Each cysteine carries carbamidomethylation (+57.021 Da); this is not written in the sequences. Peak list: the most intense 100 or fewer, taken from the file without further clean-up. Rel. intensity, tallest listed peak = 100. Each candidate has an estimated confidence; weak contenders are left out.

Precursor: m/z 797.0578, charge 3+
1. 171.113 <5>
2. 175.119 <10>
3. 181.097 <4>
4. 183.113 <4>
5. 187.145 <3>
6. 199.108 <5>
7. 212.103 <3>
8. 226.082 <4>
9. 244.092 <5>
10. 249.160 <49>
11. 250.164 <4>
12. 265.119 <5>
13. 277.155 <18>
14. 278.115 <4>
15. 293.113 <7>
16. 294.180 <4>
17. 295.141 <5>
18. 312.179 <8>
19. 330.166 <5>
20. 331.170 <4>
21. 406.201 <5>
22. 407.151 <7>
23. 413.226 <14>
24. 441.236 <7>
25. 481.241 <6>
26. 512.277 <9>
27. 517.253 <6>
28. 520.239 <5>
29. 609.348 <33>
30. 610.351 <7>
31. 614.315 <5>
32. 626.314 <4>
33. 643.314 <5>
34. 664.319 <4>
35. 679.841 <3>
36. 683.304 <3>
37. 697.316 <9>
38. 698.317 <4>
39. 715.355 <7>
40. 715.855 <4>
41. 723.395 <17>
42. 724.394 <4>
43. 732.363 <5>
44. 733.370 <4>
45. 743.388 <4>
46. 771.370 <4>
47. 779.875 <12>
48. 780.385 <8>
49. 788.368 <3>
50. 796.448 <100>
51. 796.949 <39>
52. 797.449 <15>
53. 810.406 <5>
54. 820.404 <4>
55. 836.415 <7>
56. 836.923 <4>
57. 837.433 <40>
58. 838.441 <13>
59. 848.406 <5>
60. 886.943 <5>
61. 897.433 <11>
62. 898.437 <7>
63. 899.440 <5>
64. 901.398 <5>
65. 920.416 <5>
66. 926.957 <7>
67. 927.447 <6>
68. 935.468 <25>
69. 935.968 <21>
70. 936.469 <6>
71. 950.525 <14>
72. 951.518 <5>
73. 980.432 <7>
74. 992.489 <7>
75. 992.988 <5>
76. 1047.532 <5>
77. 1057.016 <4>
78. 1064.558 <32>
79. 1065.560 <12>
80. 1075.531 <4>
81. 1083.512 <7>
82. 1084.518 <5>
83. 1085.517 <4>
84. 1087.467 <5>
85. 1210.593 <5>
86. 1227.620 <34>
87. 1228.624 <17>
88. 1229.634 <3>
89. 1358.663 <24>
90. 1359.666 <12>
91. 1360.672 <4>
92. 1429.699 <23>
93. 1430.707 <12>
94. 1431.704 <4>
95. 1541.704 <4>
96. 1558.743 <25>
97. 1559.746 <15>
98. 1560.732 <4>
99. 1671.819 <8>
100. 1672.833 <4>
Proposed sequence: LYENPTIEAMYNINNPVTHR
Chance of being right: 0.99
Lower-ranked matches: none
Mods: none; Chemical formula: C105H161N29O33S; Calculated monoisotopic mass: 2388.1532 Da; Share of listed intensity explained: 66%; Backbone bonds with an ion: 17 of 19; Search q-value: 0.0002; Protein: Putative cation efflux system protein CzcC (PBR_0131, D8DXU6); Species: Segatella baroniae; Neutral mass: 2388.152 Da; Order not shown by the fragments: L1-Y2, P16-V17
Labelled peaks: 175.119 y1, 312.179 y2, 413.226 y3, 609.348 y5, 723.395 y6, 837.433 y7, 950.525 y8, 1064.558 y9, 1227.620 y10, 614.315 y10^2, 1358.663 y11, 679.841 y11^2, 1429.699 y12, 715.355 y12^2, 1558.743 y13, 779.875 y13^2, 1671.819 y14, 836.415 y14^2, 886.943 y15^2, 935.468 y16^2, 992.489 y17^2, 1057.016 y18^2, 277.155 b2, 406.201 b3, 520.239 b4, 820.404 y7-NH3, 1047.532 y9-NH3, 1210.593 y10-NH3, 1541.704 y13-NH3, 771.370 y13-NH3^2, 926.957 y16-NH3^2, 249.160 a2, 171.113 int. PT-CO, 181.097 int. PT-H2O, 199.108 int. PT, 212.103 int. NP, 226.082 int. EN-H2O, 244.092 int. EN, 265.119 int. YE-CO, 278.115 int. YN, 293.113 int. YE, 441.236 int. PTIE, 643.314 int. PTIEAM, 250.164 a2 iso1, 610.351 y5 iso1, 715.855 y12^2 iso1, 724.394 y6 iso1, 836.923 y14^2 iso1, 838.441 y7 iso1, 935.968 y16^2 iso1, 936.469 y16^2 iso2, 992.988 y17^2 iso1, 1065.560 y9 iso1, 1228.624 y10 iso1, 1229.634 y10 iso2, 1359.666 y11 iso1, 1360.672 y11 iso2, 1430.707 y12 iso1, 1431.704 y12 iso2, 1559.746 y13 iso1, 1672.833 y14 iso1

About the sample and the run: The sample material stems from Segatella baroniae B14. Recorded for this sample: strain: B14; material: cells; medium: M2-B. Proteolytic enzyme: trypsin. Mass spectrometer Q Exactive HF, fragmentation HCD.